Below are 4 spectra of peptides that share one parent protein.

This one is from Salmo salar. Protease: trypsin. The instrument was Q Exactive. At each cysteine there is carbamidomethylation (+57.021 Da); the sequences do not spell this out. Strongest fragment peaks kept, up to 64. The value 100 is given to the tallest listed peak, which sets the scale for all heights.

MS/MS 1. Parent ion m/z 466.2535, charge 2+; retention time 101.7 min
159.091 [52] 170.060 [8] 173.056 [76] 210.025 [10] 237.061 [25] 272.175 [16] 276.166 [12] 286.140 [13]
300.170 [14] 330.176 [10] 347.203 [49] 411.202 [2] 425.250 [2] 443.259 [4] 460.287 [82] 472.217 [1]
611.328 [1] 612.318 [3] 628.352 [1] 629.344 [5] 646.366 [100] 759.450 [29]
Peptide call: (+43.01)-EIWLATR (highly likely)
Fragment assignments: 276.166 y2; 347.203 y3; 460.287 y4; 646.366 y5; 759.450 y6; 173.056 b1; 286.140 b2; 472.217 b3; 330.176 y3-NH3; 443.259 y4-NH3; 628.352 y5-H2O; 629.344 y5-NH3; 272.175 int IW-CO; 300.170 int IW; 159.091 imm. W

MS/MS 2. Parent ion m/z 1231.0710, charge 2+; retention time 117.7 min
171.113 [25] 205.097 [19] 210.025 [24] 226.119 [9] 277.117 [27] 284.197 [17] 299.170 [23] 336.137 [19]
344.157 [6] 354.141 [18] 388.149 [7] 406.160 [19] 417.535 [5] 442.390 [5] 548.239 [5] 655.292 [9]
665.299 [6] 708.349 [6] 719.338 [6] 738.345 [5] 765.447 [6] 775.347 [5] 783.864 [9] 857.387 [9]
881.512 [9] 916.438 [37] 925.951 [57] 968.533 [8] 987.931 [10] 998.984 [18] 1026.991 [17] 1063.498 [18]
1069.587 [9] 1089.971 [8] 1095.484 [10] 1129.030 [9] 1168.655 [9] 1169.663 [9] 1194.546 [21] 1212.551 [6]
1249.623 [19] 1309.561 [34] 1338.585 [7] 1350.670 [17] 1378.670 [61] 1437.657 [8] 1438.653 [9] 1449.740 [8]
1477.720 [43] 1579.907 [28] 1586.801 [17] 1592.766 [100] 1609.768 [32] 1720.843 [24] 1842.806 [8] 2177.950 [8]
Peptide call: GLLPMPRPEEEEVDKEFEMW (almost certain)
Fragment assignments: 205.097 y1; 336.137 y2; 2177.950 y17; 171.113 b2; 284.197 b3; 765.447 b7; 1249.623 b11; 1378.670 b12; 1477.720 b13; 1592.766 b14; 1720.843 b15; 998.984 b17 2+; 1063.498 b18 2+; 1129.030 b19 2+; 916.438 b16-H2O 2+; 1350.670 a12; 1449.740 a13; 277.117 int EF; 388.149 int EFE-H2O; 406.160 int EFE; 708.349 int PMPRPE; 738.345 int PRPEEE

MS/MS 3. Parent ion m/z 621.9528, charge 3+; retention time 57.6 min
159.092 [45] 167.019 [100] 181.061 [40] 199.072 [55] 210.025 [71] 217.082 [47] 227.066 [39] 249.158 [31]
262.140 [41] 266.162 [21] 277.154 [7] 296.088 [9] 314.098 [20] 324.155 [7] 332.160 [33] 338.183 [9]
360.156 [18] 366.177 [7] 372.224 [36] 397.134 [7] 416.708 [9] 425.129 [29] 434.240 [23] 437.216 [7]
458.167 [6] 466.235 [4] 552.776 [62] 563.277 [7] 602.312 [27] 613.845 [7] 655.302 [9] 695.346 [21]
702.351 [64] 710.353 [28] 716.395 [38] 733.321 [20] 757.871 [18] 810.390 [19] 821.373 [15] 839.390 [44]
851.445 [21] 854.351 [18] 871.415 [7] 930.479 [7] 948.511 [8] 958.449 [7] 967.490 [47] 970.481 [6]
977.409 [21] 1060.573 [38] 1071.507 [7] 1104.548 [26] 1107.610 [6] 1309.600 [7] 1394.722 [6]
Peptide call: EDSEAEVHKEFETWK (almost certain)
Fragment assignments: 434.240 y3; 710.353 y5; 839.390 y6; 967.490 y7; 1104.548 y8; 552.776 y8 2+; 602.312 y9 2+; 702.351 y11 2+; 810.390 y13 2+; 757.871 y12-H2O 2+; 227.066 b2-H2O; 314.098 b3-H2O; 217.082 a2; 366.177 int EVH; 437.216 int AEVH; 159.092 imm. W

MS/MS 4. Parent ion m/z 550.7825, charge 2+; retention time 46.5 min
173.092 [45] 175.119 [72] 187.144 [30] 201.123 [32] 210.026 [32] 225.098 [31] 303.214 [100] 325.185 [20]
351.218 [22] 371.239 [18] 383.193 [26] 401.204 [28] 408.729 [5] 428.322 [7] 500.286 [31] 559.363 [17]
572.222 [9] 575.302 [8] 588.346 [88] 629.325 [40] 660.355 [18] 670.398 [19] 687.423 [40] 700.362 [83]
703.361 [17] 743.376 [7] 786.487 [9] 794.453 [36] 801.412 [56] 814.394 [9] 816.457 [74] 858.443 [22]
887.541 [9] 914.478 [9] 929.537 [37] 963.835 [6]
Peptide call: ADLTAEEVPR (almost certain)
Fragment assignments: 175.119 y1; 371.239 y3; 500.286 y4; 629.325 y5; 700.362 y6; 801.412 y7; 401.204 b4; 383.193 b4-H2O

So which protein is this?
Cystein proteinase inhibitor protein salarin (salarin, Q70SU8).

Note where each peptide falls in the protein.
EDSEAEVHKEFETWK (24-38), GLLPMPRPEEEEVDKEFEMW (97-116), EIWLATR (135-141), ADLTAEEVPR (327-336).

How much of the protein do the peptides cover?
Residue count: 52 covered of 342 total (15%).